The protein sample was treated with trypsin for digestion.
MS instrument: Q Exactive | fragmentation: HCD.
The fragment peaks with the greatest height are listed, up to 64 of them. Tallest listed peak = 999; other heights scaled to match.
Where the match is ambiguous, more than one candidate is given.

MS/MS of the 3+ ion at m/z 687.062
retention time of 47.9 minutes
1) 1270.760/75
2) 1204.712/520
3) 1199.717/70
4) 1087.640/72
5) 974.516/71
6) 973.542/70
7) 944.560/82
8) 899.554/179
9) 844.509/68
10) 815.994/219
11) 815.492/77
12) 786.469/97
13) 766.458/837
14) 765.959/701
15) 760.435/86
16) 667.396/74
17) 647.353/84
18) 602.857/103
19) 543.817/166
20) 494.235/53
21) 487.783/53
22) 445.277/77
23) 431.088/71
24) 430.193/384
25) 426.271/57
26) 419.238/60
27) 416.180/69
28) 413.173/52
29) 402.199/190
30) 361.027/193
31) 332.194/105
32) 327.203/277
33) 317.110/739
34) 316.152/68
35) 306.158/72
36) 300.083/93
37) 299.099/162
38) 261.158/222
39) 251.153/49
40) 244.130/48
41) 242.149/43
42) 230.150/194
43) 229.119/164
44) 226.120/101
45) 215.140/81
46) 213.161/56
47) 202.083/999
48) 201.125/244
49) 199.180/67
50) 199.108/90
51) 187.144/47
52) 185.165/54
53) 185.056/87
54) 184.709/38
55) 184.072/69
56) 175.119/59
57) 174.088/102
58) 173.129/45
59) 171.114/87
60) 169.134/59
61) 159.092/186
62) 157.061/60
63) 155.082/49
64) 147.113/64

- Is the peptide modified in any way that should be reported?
  No, nothing to report.

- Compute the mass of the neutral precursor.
  2058.164 Da, the result of (m/z minus 1.00728) times 3.

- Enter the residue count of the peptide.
  Peptide length = 19 residues.

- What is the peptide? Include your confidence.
  NSDIVPTKPAHLVEILANK
Confidence: very strong, 99%

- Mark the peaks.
  147.11,y1
171.11,PT-CO internal
174.09,a2
184.07,b2-H2O
185.06,b2-NH3
185.17,IV-CO internal
199.11,PT internal
201.13,DI-CO internal
202.08,b2
213.16,IV internal
229.12,DI internal
230.15,TK internal
244.13,y2-NH3
251.15,HL internal
261.16,y2
299.10,b3-H2O
300.08,b3-NH3
306.16,PAH internal
316.15,SDI internal
317.11,b3
327.20,PTK internal
332.19,y3
402.20,a4
413.17,b4-NH3
426.27,VPTK internal
430.19,b4
445.28,y4
602.86,y11(2+)
647.35,PAHLVE internal
765.96,y14(2+)
766.46,y14(2+) M+1
786.47,y7
815.49,y15(2+)
899.55,y8
1204.71,y11

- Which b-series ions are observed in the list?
  b2, b3 and b4.

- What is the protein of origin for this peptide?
  Aldehyde dehydrogenase (DDB_G0276305, Q551V0), residues 532 to 550.

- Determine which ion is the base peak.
  m/z 202.083 corresponds to b2, i.e. the first 2 residues (NS), charge 1+.